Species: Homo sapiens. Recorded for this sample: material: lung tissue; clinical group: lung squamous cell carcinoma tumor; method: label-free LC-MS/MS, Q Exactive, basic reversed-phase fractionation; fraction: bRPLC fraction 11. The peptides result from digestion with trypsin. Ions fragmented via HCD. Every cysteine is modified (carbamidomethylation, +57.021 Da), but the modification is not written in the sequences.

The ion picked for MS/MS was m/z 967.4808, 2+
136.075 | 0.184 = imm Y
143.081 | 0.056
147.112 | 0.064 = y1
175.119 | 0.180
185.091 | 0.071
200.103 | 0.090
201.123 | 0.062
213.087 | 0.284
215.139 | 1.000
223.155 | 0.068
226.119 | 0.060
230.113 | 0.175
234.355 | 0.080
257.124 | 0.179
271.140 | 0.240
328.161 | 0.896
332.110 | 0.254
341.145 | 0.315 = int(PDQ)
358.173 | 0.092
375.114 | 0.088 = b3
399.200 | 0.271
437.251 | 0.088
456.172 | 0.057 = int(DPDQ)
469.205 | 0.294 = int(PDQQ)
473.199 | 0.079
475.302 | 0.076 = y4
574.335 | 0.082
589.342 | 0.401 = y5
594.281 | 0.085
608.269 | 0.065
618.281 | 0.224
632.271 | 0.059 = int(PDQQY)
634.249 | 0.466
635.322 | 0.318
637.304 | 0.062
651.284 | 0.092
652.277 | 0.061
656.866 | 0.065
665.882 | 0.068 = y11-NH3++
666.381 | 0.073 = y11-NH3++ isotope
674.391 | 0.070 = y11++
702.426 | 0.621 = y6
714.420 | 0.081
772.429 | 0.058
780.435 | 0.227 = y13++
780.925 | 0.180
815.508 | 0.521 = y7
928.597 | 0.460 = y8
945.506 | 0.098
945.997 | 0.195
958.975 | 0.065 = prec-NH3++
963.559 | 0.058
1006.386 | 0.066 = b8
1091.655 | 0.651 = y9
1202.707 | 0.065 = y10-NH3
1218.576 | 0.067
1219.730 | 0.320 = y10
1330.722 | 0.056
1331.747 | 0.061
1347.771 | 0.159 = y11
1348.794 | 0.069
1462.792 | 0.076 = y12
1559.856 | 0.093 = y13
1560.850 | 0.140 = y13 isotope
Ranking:
1) (+43.01)-SEDPDQQYLILNTARK - 99%
Chemical formula: C82H132N24O30; Monoisotopic mass: 1932.9541 Da; Precursor error: -3.7 ppm; From protein: Vacuolar protein sorting-associated protein 35 (VPS35, Q96QK1); Protein's organism: Homo sapiens; Observed mass: 1932.947 Da; Order not shown by the fragments: S1-D3, T13-R15